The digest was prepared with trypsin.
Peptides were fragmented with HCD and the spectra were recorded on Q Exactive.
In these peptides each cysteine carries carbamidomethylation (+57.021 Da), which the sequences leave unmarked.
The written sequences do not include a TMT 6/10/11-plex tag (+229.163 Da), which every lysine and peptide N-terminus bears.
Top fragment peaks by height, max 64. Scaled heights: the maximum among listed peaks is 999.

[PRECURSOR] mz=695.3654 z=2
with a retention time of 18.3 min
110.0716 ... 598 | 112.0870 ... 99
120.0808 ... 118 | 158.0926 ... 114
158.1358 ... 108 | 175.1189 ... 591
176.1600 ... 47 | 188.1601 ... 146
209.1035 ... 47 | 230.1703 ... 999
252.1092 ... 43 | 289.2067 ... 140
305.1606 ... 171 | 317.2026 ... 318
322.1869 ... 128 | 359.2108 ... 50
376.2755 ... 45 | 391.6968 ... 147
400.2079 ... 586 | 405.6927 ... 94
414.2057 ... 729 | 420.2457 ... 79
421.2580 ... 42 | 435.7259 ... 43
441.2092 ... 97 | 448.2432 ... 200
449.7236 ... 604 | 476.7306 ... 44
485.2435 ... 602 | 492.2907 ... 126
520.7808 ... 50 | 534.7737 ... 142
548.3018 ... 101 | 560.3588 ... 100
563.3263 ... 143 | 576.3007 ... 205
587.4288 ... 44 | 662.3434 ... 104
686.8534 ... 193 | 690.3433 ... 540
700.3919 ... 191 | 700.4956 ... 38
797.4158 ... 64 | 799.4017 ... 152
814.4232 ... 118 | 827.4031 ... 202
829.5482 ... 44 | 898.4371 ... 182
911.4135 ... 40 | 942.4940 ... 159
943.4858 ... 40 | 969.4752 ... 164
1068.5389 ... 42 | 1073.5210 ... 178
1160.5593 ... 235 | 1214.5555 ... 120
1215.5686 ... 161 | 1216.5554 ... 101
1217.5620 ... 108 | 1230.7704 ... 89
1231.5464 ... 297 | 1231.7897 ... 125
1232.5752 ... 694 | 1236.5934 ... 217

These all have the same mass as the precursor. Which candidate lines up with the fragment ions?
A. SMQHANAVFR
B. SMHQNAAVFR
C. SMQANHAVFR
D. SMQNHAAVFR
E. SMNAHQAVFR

D. Ion matches (b and y): 16 for A, 17 for B, 16 for C, 21 for D and 14 for E.

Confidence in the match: confident
Peak annotations: intact tag 230.17; b(5)^2 414.21; b(6)^2 449.72; b(7)^2 485.24; immonium H 110.07; y(1) 175.12; b(4) 690.34; b(1) 317.20; b(3) 576.30; b(5) 827.40; b(2) 448.24; precursor-NH3^2 686.85; y(6) 700.39; b(6) 898.44; y(9) 1073.52; y(2)-NH3 305.16; b(7) 969.48; y(8) 942.49; a(5) 799.40; y(5) 563.33; b(8)^2 534.77; a(1) 289.21; y(2) 322.19; y(4) 492.29; immonium F 120.08; y(7) 814.42; y(1)-NH3 158.09; a(3) 548.30; immonium R-NH3 112.09; b(6)-NH3^2 441.21; b(5)-NH3^2 405.69; a(2) 420.25; y(7)-NH3 797.42; HA internal 209.10; b(7)-NH3^2 476.73; NH internal 252.11; b(8) 1068.54; y(3) 421.26